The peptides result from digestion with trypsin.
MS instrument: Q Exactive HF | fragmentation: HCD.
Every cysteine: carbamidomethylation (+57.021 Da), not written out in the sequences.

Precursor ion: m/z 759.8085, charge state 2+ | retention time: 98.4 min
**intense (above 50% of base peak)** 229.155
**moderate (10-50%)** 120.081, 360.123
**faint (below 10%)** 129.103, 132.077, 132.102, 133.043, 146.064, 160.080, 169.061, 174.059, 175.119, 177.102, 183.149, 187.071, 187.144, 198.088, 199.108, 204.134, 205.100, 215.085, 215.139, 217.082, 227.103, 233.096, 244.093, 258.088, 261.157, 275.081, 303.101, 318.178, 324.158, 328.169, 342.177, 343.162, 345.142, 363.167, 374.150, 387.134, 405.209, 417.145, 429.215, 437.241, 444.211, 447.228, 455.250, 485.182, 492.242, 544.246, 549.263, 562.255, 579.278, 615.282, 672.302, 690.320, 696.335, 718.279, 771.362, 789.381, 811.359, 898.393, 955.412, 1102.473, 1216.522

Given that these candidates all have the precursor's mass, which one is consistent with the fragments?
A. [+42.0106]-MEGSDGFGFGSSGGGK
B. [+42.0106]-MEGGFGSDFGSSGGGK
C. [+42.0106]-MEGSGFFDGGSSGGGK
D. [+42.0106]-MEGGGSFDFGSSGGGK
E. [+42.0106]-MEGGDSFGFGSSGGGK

Chosen: B ([+42.0106]-MEGGFGSDFGSSGGGK). b and y ions matched: 11 for A, 16 for B, 10 for C, 14 for D and 13 for E.

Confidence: very high
Fragment matches:
  120.081 imm F
  360.123 b3+
  955.412 y11+
  174.059 b1+
  244.093 int EGG
  549.263 y7+
  417.145 b4+
  696.335 y8+
  146.064 a1+
  318.178 y4+
  405.209 y5+
  303.101 b2+
  492.242 y6+
  811.359 y9+
  898.393 y10+
  261.157 y3+
  1102.473 y12+
  129.103 y1-H2O+
  204.134 y2+
  1216.522 y14+
Looks chimeric with: MTITDQVNCPEPL, 2+, precursor 759.35. Ions: y1+ 132.102, y2+ 229.155, b2+ 233.096, b4+ 447.228, y4+ 455.250, b5+ 562.255, y5+ 615.282, b7+ 789.381